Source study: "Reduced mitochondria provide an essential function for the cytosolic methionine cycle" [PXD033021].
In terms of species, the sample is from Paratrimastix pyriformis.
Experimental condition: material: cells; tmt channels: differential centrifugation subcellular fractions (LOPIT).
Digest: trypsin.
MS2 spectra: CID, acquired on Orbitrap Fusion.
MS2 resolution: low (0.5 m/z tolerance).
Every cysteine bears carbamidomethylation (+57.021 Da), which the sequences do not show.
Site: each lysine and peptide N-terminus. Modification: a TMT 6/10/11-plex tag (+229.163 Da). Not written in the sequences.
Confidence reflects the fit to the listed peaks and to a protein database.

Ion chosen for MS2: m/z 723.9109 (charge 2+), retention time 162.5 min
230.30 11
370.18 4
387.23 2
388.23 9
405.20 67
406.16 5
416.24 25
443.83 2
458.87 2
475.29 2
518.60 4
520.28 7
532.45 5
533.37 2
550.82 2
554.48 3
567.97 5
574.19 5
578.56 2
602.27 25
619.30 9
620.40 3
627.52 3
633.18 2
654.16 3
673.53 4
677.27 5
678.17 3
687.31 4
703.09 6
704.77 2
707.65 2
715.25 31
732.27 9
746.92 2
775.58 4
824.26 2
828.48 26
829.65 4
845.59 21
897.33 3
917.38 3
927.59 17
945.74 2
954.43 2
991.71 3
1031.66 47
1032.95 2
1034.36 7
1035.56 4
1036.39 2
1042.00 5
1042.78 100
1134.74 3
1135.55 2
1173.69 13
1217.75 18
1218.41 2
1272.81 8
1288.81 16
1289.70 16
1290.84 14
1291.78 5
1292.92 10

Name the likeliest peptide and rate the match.
WWLLVDMVR (99%)

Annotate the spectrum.
b6 1042.78, y3 405.20, y8 1031.66, b4 828.48, b2 602.27, b1 416.24, y7 845.59, b5 927.59, b7 1173.69, y6 732.27, y5 619.30, a1 or y3-17 388.23, b8 1272.81, y4 520.28, y3 iso1 406.16, b4 iso1 829.65, a3 687.31, y5 iso1 620.40, y3-18 387.23

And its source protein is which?
Narbonolide/10-deoxymethynolide synthase PikA1 (PAPYR_8948, A0ABQ8U9J5), residues 16587 to 16595 (not unique: other genes encoding it, 10).

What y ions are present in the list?
y3, y4, y5, y6, y7 and y8.